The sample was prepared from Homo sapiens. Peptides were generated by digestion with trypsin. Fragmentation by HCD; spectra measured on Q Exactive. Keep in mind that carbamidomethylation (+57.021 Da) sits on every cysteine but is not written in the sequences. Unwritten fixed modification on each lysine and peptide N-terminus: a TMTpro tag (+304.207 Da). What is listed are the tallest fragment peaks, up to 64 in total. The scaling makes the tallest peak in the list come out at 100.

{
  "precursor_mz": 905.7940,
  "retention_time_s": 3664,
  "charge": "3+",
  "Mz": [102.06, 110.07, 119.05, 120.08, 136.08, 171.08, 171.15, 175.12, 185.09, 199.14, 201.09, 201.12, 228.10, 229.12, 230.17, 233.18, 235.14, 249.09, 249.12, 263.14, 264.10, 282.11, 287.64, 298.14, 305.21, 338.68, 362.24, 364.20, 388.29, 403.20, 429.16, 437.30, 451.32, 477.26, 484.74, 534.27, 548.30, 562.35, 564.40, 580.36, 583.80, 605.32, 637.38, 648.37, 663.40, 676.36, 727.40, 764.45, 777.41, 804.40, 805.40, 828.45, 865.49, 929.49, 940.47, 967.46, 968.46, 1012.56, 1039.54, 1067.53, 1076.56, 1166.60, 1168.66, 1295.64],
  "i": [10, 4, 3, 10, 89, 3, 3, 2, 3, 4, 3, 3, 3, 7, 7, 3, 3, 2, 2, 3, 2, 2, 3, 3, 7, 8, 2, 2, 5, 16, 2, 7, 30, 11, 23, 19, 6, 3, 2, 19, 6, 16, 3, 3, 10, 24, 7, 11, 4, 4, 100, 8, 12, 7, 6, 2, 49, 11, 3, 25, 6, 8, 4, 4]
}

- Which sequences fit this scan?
  #1 GDAGAEYVVESTGVFTTM(+15.99)EK: 99%

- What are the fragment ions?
  immonium E: 102.06
immonium F: 120.08
immonium Y: 136.08
internal-VV-CO: 171.15
internal-VV: 199.14
internal-AE: 201.09
internal-VE-CO: 201.12
internal-VE: 229.12
internal-YV-CO: 235.14
internal-TM(+15.99): 249.09
internal-FT: 249.12
internal-YV: 263.14
tag ion: 305.21
b1+: 362.24
y3++: 364.20
y1+: 451.32
b2+: 477.26
b3+: 548.30
y2-H2O+: 562.35
y2+: 580.36
b4+: 605.32
a5+: 648.37
y3-CH4SO+: 663.40
b5+: 676.36
y3+: 727.40
y4-CH4SO+: 764.45
a6+: 777.41
b6+: 805.40
y4+: 828.45
y5-CH4SO+: 865.49
y5+: 929.49
a7+: 940.47
b7+: 968.46
y6-CH4SO+: 1012.56
a8+: 1039.54
b8+: 1067.53
y6+: 1076.56
b9+: 1166.60
y8-CH4SO+: 1168.66
b10+: 1295.64

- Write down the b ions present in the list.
  b1, b2, b3, b4, b5, b6, b7, b8, b9 and b10.

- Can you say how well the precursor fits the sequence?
  theoretical_mz=905.7941; error=-0.2 ppm.